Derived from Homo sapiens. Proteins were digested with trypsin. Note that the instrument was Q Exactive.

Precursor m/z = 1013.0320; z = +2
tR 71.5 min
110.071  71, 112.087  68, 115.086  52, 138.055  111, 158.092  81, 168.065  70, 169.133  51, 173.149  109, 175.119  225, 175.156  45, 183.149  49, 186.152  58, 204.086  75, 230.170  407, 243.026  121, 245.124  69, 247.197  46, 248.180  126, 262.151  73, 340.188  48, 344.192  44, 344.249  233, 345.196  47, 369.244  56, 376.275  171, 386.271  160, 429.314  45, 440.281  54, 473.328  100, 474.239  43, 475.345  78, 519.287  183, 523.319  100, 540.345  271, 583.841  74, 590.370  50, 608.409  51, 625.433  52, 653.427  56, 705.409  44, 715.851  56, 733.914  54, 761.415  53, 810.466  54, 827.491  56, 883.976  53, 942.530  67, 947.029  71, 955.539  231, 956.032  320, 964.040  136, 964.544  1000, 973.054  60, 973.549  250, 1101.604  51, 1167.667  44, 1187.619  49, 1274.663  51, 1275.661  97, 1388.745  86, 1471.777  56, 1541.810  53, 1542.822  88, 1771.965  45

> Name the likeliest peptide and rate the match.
{"(+229.16)-RAT(+79.97)ISSPLELEGTVSR": "95%"}

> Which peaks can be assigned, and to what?
mz,ion
175.119,y1
262.151,y2
519.287,y5
761.415,y7
1187.619,y11
1274.663,y12
386.271,b1
158.092,y1-NH3
245.124,y2-NH3
344.192,y3-NH3
1541.810,y15-H3PO4
440.281,b2-NH3
540.345,b3-H3PO4
653.427,b4-H3PO4
827.491,b6-H3PO4
583.841,b9-H3PO4++
429.314,a2
964.040,precursor-H3PO4++
340.188,int. PLE
112.087,imm(R-NH3)
230.170,intact tag
1542.822,y15-H3PO4 isotope